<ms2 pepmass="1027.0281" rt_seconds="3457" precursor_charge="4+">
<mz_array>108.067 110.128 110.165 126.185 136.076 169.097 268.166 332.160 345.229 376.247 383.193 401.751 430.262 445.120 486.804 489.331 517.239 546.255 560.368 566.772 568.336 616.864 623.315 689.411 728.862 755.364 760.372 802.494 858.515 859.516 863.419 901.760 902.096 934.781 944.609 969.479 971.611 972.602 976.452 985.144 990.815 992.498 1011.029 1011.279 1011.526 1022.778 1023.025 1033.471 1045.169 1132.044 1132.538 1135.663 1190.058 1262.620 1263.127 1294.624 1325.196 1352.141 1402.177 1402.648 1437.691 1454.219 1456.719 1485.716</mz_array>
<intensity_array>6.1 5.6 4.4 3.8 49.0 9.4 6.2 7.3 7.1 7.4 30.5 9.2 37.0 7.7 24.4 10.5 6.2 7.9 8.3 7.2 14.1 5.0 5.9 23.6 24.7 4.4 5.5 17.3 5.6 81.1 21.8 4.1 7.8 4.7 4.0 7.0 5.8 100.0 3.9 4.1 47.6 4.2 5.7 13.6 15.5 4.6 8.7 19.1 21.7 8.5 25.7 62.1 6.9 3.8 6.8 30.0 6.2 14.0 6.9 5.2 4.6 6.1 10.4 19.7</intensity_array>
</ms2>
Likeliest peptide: (itraq8)-AIAELGIYPAVDPLDSTSRIM(ox)DPNIVGSEHYDVAR 0.99
Theoretical neutral mass: 4104.0781 Da
Error: +1.3 ppm
Intensity explained: 80%
Bonds covered: 18 of 34
Neutral mass: 4104.083 Da
Residues the ladder does not order: P9-A10, P13-D15, S16-D22, P23-I25, S28-E29, Y31-R35
Labelled peaks:
  136.076 imm Y
  169.097 internal PA
  268.166 internal PAV
  332.160 internal YPA
  376.247 b1
  383.193 internal PAVD
  489.331 b2
  517.239 y9++
  560.368 b3
  566.772 y10++
  623.315 y5
  689.411 b4
  728.862 y13++
  760.372 y6
  802.494 b5
  859.516 b6
  863.419 y23+++
  901.760 y24+++
  902.096 y24+++ iso1
  934.781 y25+++
  944.609 a7
  972.602 b7
  976.452 y8
  990.815 y27+++
  1011.029 parent-CH4SO++++
  1011.279 parent-CH4SO++++ iso1
  1011.526 parent-CH4SO++++ iso2
  1022.778 parent-NH3++++
  1023.025 parent-NH3++++ iso1
  1033.471 y9
  1045.169 y28+++
  1132.044 y20++
  1132.538 y10
  1135.663 b8
  1262.620 y23-CH4SO++
  1263.127 y23-CH4SO++ iso1
  1294.624 y23++
  1325.196 b22++
  1352.141 y24++
  1456.719 y13
  1485.716 y27++

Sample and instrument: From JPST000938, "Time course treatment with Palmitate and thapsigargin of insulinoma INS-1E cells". The sample was taken from Rattus rattus. The sample: material: INS-1E insulinoma cells; strain: INS-1E. The digest was prepared with trypsin. Note that the data were acquired on LTQ Orbitrap Velos with HCD fragmentation.